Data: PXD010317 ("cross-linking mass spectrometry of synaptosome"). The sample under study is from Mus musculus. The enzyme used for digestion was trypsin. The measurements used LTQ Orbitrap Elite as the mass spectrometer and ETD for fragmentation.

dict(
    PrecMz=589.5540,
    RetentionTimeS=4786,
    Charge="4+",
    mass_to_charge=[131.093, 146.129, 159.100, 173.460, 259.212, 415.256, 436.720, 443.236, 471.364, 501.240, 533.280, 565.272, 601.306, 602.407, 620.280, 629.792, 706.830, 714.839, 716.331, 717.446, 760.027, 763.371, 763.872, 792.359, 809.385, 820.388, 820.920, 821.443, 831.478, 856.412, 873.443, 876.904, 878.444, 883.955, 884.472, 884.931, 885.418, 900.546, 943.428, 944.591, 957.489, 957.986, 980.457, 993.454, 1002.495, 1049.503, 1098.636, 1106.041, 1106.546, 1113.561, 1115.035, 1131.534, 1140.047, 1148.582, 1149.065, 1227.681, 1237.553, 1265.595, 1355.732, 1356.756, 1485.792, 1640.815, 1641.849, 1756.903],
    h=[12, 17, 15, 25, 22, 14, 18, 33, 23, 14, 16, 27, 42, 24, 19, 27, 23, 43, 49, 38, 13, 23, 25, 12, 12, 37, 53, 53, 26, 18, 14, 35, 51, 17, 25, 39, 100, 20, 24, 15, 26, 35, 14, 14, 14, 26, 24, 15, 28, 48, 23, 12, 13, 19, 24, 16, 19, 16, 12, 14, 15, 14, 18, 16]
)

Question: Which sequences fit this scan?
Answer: KLIVMDNLGPEQERDTGSPQK - 99%

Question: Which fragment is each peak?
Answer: 131.093 -> z1, 443.236 -> z4, 601.306 -> z6, 716.331 -> z7, 436.720 -> z8++, 501.240 -> z9++, 565.272 -> z10++, 629.792 -> z11++, 706.830 -> z13++, 763.371 -> z14++, 820.388 -> z15++, 943.428 -> z17++, 1049.503 -> z19++, 1106.041 -> z20++, 146.129 -> c1, 259.212 -> c2, 471.364 -> c4, 602.407 -> c5, 831.478 -> c7, 1098.636 -> c10, 1227.681 -> c11, 1355.732 -> c12, 878.444 -> c15++, 957.489 -> c17++, 1113.561 -> c20++, 873.443 -> z8+H, 763.872 -> z14++ M+1, 957.986 -> c17++ M+1, 1106.546 -> z20++ M+1

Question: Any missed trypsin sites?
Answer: 2, after K1 and R14.